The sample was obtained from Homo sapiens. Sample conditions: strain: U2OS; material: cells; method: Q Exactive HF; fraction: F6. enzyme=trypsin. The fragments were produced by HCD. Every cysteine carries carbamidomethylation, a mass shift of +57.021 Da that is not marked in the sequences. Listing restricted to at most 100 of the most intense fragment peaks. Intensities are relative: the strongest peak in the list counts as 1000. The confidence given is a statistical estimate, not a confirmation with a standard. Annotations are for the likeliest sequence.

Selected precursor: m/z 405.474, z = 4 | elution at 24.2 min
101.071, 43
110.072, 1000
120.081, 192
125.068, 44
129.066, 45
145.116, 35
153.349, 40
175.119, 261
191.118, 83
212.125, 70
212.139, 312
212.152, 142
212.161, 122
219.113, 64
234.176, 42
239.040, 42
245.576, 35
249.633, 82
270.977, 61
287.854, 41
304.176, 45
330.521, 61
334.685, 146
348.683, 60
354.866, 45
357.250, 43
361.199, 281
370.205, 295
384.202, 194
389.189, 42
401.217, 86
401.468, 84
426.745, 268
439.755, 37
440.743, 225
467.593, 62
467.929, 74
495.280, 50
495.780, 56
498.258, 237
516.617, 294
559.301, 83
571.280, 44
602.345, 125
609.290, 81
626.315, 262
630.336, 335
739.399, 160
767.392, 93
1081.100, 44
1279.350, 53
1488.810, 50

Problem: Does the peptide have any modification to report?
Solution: No, none to report.

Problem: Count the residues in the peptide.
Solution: Its length is 13 residues.

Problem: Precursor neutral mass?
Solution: The neutral mass is 1617.867 Da, from (m/z − 1.00728) × 4.

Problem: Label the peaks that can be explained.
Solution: 101.071 Q immonium | 110.072 H immonium | 120.081 F immonium | 175.119 y1+ | 191.118 a2+ | 219.113 b2+ | 249.633 y3++ | 304.176 internal FR | 330.521 y7+++ | 361.199 y2+ | 370.205 y5++ | 384.202 b7++ | 401.217 precursor-NH3++++ | 401.468 precursor-NH3++++ isotope | 426.745 y6++ | 440.743 b8++ | 467.593 y11+++ | 467.929 y11+++ isotope | 495.280 y7++ | 495.780 y7++ isotope | 498.258 y3+ | 516.617 y12+++ | 559.301 b5+ | 602.345 a6+ | 609.290 y4-NH3+ | 626.315 y4+ | 630.336 b6+ | 739.399 y5+ | 767.392 b7+

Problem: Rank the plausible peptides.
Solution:
1. AFRPSAHLIQHWR: 99%

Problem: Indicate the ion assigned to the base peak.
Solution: Identity of m/z 110.072: H immonium - the immonium ion of histidine.